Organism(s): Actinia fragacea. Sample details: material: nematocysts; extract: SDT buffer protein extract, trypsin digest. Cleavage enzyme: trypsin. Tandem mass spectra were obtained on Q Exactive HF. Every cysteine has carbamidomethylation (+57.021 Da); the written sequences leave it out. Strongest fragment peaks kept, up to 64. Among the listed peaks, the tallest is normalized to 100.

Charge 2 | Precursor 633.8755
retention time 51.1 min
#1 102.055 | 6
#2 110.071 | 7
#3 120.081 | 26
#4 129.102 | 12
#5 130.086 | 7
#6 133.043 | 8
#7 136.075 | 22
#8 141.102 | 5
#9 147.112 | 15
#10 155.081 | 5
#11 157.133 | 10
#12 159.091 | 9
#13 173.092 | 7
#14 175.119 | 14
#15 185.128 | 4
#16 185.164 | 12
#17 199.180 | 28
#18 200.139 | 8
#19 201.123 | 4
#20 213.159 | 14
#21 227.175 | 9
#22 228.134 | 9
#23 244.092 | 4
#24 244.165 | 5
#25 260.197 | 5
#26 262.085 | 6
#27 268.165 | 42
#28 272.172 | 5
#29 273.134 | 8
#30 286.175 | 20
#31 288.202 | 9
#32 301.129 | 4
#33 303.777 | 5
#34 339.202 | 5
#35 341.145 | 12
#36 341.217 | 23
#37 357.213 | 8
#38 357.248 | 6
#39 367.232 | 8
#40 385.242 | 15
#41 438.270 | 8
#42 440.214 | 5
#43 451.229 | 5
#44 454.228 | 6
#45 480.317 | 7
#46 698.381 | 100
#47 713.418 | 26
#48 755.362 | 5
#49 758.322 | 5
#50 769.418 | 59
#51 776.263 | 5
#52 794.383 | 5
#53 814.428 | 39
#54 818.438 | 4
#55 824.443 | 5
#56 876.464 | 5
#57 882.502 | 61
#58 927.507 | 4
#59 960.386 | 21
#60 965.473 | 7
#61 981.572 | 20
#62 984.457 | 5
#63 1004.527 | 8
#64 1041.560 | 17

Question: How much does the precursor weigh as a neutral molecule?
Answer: Neutral mass = 2 × (m/z − 1.00728) = 1265.736 Da.

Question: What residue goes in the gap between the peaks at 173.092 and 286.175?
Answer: Between the peaks lies a gap of 113.083, matching leucine or isoleucine (L/I), for which the residue mass is 113.084.

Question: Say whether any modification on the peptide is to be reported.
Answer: No, there is none to report.

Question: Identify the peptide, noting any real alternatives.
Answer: ATIVLAPSPEIR
How sure: 0.99

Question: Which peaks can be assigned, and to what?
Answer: Imm-E 102.055, b2-H2O 155.081, LA-CO internal 157.133, b2 173.092, y1 175.119, LA internal 185.128, IV-CO internal 185.164, IV internal 213.159, b3-H2O 268.165, b3 286.175, y2 288.202, a4 357.248, b4-H2O 367.232, b4 385.242, b5-H2O 480.317, y6 698.381, y7 769.418, y8 882.502, y9 981.572
Further peaks fit a co-eluting peptide: LINLPQDVVEK (2+), giving y1 147.112, b2 227.175, b3 341.217, y7 814.428, y8 927.507, y9 1041.560